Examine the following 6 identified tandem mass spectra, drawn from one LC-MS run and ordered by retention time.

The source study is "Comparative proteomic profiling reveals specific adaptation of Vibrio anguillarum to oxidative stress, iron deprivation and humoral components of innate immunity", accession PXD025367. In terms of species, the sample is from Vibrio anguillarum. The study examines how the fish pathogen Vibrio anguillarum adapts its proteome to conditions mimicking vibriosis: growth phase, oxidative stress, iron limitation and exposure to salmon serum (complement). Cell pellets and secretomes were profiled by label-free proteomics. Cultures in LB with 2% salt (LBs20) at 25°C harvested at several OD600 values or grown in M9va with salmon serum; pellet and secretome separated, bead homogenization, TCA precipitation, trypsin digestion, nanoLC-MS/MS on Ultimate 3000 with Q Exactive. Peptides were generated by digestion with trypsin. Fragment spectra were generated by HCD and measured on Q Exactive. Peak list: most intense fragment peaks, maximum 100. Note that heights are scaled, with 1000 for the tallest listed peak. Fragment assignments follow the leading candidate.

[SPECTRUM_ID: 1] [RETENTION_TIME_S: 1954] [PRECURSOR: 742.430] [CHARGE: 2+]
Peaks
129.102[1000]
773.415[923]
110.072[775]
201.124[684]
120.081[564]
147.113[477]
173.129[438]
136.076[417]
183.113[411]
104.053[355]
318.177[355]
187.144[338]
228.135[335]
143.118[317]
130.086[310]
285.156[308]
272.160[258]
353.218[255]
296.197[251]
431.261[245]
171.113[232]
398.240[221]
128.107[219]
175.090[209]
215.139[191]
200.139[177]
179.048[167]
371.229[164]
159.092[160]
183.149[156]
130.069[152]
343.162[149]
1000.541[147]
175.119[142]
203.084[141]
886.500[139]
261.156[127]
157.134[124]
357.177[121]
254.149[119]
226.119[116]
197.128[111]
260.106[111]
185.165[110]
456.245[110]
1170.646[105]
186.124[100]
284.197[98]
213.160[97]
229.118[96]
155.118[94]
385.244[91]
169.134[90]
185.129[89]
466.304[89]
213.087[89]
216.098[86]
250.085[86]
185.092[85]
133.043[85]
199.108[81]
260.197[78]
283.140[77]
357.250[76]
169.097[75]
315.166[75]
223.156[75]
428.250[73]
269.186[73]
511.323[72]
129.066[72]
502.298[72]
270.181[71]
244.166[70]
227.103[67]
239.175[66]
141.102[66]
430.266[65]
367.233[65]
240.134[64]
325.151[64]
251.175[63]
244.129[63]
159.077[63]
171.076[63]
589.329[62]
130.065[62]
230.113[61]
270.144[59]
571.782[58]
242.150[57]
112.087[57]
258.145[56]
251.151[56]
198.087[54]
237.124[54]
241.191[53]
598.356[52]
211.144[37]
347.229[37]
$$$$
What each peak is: 147.113 (y1 +K) | 261.156 (y2 +N) | 318.177 (y3 +G) | 431.261 (y4 +L) | 502.298 (y5 +A) | 589.329 (y6 +S) | 773.415 (y8 +PS) | 886.500 (y9 +L) | 1000.541 (y10 +N) | 1170.646 (y12 +GL) | 201.124 (b2 +VT) | 371.229 (b4 +IG) | 598.356 (b6 +LN) | 129.102 (y1-H2O) | 130.086 (y1-NH3) | 244.129 (y2-NH3) | 183.113 (b2-H2O) | 296.197 (b3-H2O) | 353.218 (b4-H2O) | 466.304 (b5-H2O) | 173.129 (a2) | 242.150 (internal ALG) | 254.149 (internal TIG-H2O) | 272.160 (internal TIG) | 284.197 (internal IGL) | 285.156 (internal GLN) | 343.162 (internal PSSA) | 385.244 (internal TIGL) | 398.240 (internal IGLN) | 456.245 (internal PSSAL)
Top hit: VTIGLNLPSSALGNK 99%
Explained intensity: 46%
Protein match: Aspartate carbamoyltransferase regulatory chain (pyrI, A0AAW4AI92)
Stretches of unproven order: V1-T2, P8-S9

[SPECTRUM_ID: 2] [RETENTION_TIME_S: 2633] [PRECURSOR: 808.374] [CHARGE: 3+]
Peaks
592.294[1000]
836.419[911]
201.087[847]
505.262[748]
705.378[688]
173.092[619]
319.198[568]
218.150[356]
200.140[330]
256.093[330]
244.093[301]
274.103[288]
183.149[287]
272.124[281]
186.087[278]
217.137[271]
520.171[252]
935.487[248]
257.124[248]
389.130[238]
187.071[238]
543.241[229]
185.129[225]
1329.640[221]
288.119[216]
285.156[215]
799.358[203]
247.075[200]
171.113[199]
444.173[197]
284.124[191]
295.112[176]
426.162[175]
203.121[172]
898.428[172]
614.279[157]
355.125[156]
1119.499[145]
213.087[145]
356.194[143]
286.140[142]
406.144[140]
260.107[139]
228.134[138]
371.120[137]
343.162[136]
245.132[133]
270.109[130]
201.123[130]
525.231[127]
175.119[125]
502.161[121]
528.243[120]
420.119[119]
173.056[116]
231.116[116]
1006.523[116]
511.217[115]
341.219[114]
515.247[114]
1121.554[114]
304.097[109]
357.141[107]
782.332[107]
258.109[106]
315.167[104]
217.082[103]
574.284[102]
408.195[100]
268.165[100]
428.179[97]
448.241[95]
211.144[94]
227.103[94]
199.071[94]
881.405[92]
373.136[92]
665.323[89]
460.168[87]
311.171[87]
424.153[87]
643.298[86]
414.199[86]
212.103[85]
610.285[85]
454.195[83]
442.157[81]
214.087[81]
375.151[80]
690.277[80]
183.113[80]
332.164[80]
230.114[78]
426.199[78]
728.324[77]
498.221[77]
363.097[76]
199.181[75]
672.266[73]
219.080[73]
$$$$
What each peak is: 218.150 (y2 +AK) | 319.198 (y3 +T) | 448.241 (y4 +E) | 505.262 (y5 +G) | 592.294 (y6 +S) | 705.378 (y7 +L) | 836.419 (y8 +M) | 935.487 (y9 +V) | 1006.523 (y10 +A) | 1121.554 (y11 +D) | 201.087 (b2 +AE) | 272.124 (b3 +A) | 444.173 (b5 +GD) | 543.241 (b6 +V) | 614.279 (b7 +A) | 728.324 (b8 +N) | 799.358 (b9 +A) | 898.428 (b10 +V) | 200.140 (y2-H2O) | 201.123 (y2-NH3) | 574.284 (y6-H2O) | 426.162 (b5-H2O) | 525.231 (b6-H2O) | 782.332 (b9-NH3) | 881.405 (b10-NH3) | 173.092 (a2) | 515.247 (a6) | 171.113 (internal VA) | 173.056 (internal GD) | 186.087 (internal AN) | 187.071 (internal DA) | 199.071 (internal TD-H2O) | 203.121 (internal VM-CO) | 217.082 (internal TD) | 217.137 (internal ML-CO) | 219.080 (internal MD-CO) | 231.116 (internal VM) | 244.093 (internal AGD) | 245.132 (internal ML) | 247.075 (internal MD) | 256.093 (internal DGT-H2O) | 257.124 (internal ANA) | 258.109 (internal EAG) | 270.109 (internal TDA-H2O) | 274.103 (internal DGT) | 285.156 (internal VAN) | 286.140 (internal DVA) | 288.119 (internal TDA) | 304.097 (internal MDG) | 332.164 (internal MLS) | 343.162 (internal AGDV) | 356.194 (internal VANA) | 373.136 (internal EAGD) | 375.151 (internal SGET) | 389.130 (internal DGTD)
Top hit: AEAGDVANAVMDGTDAVMLSGETAK 99%
Explained intensity: 72%
Protein match: Pyruvate kinase (pykF, A0A289G957)
Stretches of unproven order: A1-E2, G4-D5, M11-T14, A24-K25

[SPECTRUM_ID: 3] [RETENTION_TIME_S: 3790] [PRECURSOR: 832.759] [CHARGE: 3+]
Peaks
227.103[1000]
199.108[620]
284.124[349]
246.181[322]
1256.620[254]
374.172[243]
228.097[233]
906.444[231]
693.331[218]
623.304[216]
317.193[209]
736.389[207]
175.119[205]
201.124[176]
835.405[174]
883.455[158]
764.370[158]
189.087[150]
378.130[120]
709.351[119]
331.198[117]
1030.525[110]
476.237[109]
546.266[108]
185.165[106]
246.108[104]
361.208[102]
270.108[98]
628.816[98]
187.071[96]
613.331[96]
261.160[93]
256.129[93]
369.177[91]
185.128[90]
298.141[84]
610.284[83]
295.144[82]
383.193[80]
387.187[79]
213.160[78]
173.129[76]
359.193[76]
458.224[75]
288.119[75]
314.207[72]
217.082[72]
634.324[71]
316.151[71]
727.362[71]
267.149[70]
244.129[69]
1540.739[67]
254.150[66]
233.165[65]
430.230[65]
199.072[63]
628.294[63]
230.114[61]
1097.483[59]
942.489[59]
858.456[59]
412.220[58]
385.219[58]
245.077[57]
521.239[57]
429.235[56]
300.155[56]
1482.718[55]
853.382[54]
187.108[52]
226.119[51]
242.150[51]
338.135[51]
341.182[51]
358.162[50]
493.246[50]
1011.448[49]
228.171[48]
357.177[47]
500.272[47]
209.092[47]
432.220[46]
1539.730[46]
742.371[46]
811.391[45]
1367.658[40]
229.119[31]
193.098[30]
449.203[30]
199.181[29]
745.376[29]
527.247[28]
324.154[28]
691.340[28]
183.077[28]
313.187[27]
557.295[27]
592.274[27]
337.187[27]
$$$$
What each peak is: 246.181 (y2 +VK) | 361.208 (y3 +D) | 476.237 (y4 +D) | 623.304 (y5 +F) | 736.389 (y6 +L) | 883.455 (y7 +F) | 1030.525 (y8 +F) | 1256.620 (y10 +PE) | 628.816 (y10(2+)) | 693.331 (y11(2+) +E) | 1482.718 (y12 +P) | 1539.730 (y13 +G) | 189.087 (b2 +ST) | 246.108 (b3 +G) | 359.193 (b4 +I) | 430.230 (b5 +A) | 745.376 (b8 +DTV) | 858.456 (b9 +L) | 228.171 (y2-H2O) | 458.224 (y4-H2O) | 1367.658 (y11-H2O) | 811.391 (y14-NH3(2+)) | 228.097 (b3-H2O) | 341.182 (b4-H2O) | 412.220 (b5-H2O) | 527.247 (b6-H2O) | 628.294 (b7-H2O) | 727.362 (b8-H2O) | 331.198 (a4) | 242.150 (internal GIA) | 254.150 (internal VGP) | 270.108 (internal ADT-H2O) | 284.124 (internal GPE) | 288.119 (internal ADT) | 298.141 (internal DTV-H2O) | 300.155 (internal IAD) | 314.207 (internal TVL) | 316.151 (internal DTV) | 324.154 (internal PEP) | 357.177 (internal GIAD) | 374.172 (internal PEF) | 378.130 (internal FDD) | 383.193 (internal VGPE) | 387.187 (internal ADTV) | 429.235 (internal DTVL) | 521.239 (internal PEFF) | 634.324 (internal PEFFL) | 1540.739 (y13 M+1)
Top hit: STGIADTVLVGPEPEFFLFDDVK 99%
Explained intensity: 48%
Stretches of unproven order: S1-T2, D6-V8, P14-E15, V22-K23
Probably co-isolated: RVEIDESLM[Oxidation]EDDKEMLEDLIAAAFNDAAR [z=4] - 175.119 (y1) | 317.193 (y3) | 385.219 (b3) | 432.220 (y4) | 546.266 (y5) | 613.331 (b5) | 742.371 (b6) | 764.370 (y7) | 835.405 (y8) | 906.444 (y9) | 942.489 (b8)

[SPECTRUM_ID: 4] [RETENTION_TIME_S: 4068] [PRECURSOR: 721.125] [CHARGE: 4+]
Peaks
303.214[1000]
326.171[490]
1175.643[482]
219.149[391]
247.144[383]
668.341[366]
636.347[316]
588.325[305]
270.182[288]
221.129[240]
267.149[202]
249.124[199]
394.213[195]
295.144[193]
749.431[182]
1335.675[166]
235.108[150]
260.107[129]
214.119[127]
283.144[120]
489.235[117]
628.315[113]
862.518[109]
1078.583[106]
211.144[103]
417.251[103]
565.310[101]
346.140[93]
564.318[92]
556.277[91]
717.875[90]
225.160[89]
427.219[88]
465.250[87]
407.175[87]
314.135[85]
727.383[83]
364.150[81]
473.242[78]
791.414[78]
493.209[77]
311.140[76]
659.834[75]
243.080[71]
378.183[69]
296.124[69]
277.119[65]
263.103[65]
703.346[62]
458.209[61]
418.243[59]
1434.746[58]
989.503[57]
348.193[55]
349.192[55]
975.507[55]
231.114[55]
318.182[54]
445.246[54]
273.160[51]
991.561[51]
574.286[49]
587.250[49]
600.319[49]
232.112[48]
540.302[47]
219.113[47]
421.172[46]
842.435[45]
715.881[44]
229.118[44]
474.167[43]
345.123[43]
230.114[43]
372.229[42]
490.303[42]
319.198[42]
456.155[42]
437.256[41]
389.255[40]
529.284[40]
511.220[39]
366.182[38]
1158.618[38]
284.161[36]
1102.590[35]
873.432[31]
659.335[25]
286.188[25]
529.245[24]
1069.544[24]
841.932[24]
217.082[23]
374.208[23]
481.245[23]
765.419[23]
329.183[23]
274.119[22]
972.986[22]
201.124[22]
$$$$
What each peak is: 303.214 (y2 +KR) | 418.243 (y3 +D) | 565.310 (y4 +F) | 636.347 (y5 +A) | 749.431 (y6 +I) | 862.518 (y7 +L) | 991.561 (y8 +E) | 1078.583 (y9 +S) | 1175.643 (y10 +P) | 588.325 (y10(2+)) | 1335.675 (y11 +C[Carbamidomethyl]) | 668.341 (y11(2+)) | 1434.746 (y12 +V) | 717.875 (y12(2+)) | 791.414 (y13(2+) +F) | 841.932 (y14(2+) +T) | 972.986 (y16(2+) +DF) | 270.182 (b3 +AVV) | 417.251 (b4 +F) | 564.318 (b5 +F) | 727.383 (b6 +Y) | 286.188 (y2-NH3) | 1158.618 (y10-NH3) | 659.335 (y11-H2O(2+)) | 659.834 (y11-NH3(2+)) | 1069.544 (y18-NH3(2+)) | 389.255 (a4) | 201.124 (internal LD-CO) | 211.144 (internal PL) | 217.082 (internal SE) | 219.113 (internal AF) | 219.149 (internal VF-CO) | 221.129 (internal FT-CO) | 229.118 (internal LD) | 231.114 (internal FT-H2O) | 232.112 (internal VC[Carbamidomethyl]-CO) | 235.108 (internal DF-CO) | 247.144 (internal VF) | 249.124 (internal FT) | 260.107 (internal VC[Carbamidomethyl]) | 263.103 (internal DF) | 267.149 (internal FF-CO) | 283.144 (internal FY-CO) | 295.144 (internal FF) | 296.124 (internal PSE-H2O) | 311.140 (internal FY) | 314.135 (internal PSE) | 326.171 (internal PLD) | 345.123 (internal C[Carbamidomethyl]PS) | 346.140 (internal DFT-H2O) | 348.193 (internal TFV) | 364.150 (internal DFT) | 374.208 (internal YPL) | 394.213 (internal VFF) | 407.175 (internal FVC[Carbamidomethyl]) | 427.219 (internal PSEL) | 458.209 (internal FFY) | 473.242 (internal PLDF) | 474.167 (internal C[Carbamidomethyl]PSE) | 489.235 (internal YPLD) | 511.220 (internal DFTF) | 540.302 (internal PSELI) | 574.286 (internal PLDFT) | 842.435 (y14(2+) M+1)
Top hit: AVVFFYPLDFTFVC[Carbamidomethyl]PSELIAFDKR 99%
Explained intensity: 82%
Protein match: Thioredoxin peroxidase (DYL72_11195, A0A191W1Y9)
Stretches of unproven order: A1-V3, P7-L8, D9-F10, K23-R24

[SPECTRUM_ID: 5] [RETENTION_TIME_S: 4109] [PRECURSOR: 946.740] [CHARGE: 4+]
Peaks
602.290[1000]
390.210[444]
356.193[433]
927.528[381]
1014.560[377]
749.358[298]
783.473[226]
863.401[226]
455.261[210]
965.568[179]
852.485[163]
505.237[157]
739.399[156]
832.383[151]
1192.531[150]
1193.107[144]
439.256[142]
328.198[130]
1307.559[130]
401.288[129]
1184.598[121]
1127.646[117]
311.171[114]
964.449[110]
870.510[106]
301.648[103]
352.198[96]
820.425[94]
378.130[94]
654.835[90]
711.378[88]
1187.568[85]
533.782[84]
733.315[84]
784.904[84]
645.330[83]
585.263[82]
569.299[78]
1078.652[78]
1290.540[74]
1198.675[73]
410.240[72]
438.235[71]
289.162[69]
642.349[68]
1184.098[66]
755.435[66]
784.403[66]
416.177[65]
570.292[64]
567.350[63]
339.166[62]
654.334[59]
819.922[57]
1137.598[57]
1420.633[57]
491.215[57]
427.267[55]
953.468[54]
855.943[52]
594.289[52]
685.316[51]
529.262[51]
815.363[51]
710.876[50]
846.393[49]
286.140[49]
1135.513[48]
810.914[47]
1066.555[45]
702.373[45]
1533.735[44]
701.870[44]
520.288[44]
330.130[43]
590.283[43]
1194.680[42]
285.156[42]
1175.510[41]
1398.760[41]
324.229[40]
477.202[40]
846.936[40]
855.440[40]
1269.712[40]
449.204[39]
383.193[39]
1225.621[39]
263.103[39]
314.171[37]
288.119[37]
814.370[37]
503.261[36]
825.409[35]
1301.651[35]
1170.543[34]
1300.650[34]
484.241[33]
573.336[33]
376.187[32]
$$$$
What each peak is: 289.162 (y2 +NR) | 390.210 (y3 +T) | 505.237 (y4 +D) | 602.290 (y5 +P) | 301.648 (y5(2+)) | 749.358 (y6 +F) | 863.401 (y7 +N) | 964.449 (y8 +T) | 1135.513 (y10 +GN) | 1192.531 (y11 +G) | 1307.559 (y12 +D) | 1420.633 (y13 +I) | 1533.735 (y14 +I) | 1193.107 (y22(2+)) | 356.193 (b4) | 455.261 (b5 +V) | 570.292 (b6 +D) | 685.316 (b7 +D) | 832.383 (b8 +F) | 1187.568 (b11 +INQ) | 1300.650 (b12 +L) | 585.263 (y5-NH3) | 1175.510 (y11-NH3) | 1290.540 (y12-NH3) | 1184.098 (y22-H2O(2+)) | 1184.598 (y22-NH3(2+)) | 339.166 (b4-NH3) | 438.235 (b5-NH3) | 814.370 (b8-H2O) | 815.363 (b8-NH3) | 1170.543 (b11-NH3) | 328.198 (a4) | 427.267 (a5) | 263.103 (internal DF) | 285.156 (internal GQV) | 286.140 (internal GDI) | 314.171 (internal VVD) | 324.229 (internal PLL) | 330.130 (internal VDD) | 376.187 (internal DFI) | 378.130 (internal DDF) | 416.177 (internal DKGD) | 439.256 (internal PLLD) | 491.215 (internal DDFI) | 503.261 (internal FINQ) | 567.350 (internal PLLDK) | 1301.651 (b12 M+1)
Top hit: AGQVVDDFINQLVPLLDKGDIIIDGGNTNFPDTNR 99%
Explained intensity: 56%
Protein match: 6-phosphogluconate dehydrogenase, decarboxylating (gnd, A0AAW4ALD8)
Stretches of unproven order: A1-V4, I9-Q11, P14-I21, G26-N27, N34-R35

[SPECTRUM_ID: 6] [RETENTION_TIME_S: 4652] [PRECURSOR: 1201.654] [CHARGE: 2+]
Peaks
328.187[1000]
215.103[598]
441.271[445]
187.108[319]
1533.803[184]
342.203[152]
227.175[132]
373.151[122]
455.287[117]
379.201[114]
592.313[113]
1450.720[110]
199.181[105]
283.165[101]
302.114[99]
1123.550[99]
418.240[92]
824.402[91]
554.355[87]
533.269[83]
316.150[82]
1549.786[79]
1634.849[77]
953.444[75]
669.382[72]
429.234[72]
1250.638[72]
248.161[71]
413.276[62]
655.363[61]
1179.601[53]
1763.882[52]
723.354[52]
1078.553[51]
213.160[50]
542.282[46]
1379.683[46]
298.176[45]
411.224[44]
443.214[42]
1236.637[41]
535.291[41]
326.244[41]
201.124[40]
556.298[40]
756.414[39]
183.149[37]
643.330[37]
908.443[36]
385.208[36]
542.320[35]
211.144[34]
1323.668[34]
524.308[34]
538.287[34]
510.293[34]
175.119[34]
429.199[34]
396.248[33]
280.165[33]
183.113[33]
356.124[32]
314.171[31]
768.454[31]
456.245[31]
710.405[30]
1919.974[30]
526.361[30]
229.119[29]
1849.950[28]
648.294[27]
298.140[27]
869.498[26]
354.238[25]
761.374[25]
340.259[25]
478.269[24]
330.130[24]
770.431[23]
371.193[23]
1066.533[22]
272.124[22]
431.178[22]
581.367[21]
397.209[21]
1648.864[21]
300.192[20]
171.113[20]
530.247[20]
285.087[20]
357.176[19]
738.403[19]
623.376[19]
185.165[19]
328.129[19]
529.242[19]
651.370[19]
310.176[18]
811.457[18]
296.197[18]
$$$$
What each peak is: 248.161 (y2 +TK) | 379.201 (y3 +M) | 478.269 (y4 +V) | 535.291 (y5 +G) | 592.313 (y6 +G) | 723.354 (y7 +M) | 824.402 (y8 +T) | 953.444 (y9 +E) | 1066.533 (y10 +I) | 1123.550 (y11 +G) | 1236.637 (y12 +L) | 1323.668 (y13 +S) | 1533.803 (y15 +PL) | 1634.849 (y16 +T) | 215.103 (b2 +DV) | 328.187 (b3 +L) | 441.271 (b4 +L) | 554.355 (b5 +L) | 669.382 (b6 +D) | 768.454 (b7 +V) | 869.498 (b8 +T) | 310.176 (b3-H2O) | 651.370 (b6-H2O) | 187.108 (a2) | 300.192 (a3) | 413.276 (a4) | 526.361 (a5) | 171.113 (internal LG) | 183.113 (internal VT-H2O) | 183.149 (internal PL-CO) | 185.165 (internal VL-CO) | 199.181 (internal LL-CO) | 201.124 (internal VT) | 211.144 (internal PL) | 213.160 (internal VL) | 227.175 (internal LL) | 229.119 (internal LD) | 280.165 (internal VTP-H2O) | 298.140 (internal DVT-H2O) | 298.176 (internal VTP) | 316.150 (internal DVT) | 326.244 (internal VLL) | 340.259 (internal LLL) | 342.203 (internal LLD) | 429.234 (internal LDVT) | 455.287 (internal LLLD) | 581.367 (internal PLSLGI)
Top hit: DVLLLDVTPLSLGIETMGGVMTK 99%
Explained intensity: 69%
Protein match: Chaperone protein DnaK (dnaK, A0AAW4BBY5)
Stretches of unproven order: D1-V2, P9-L10, T22-K23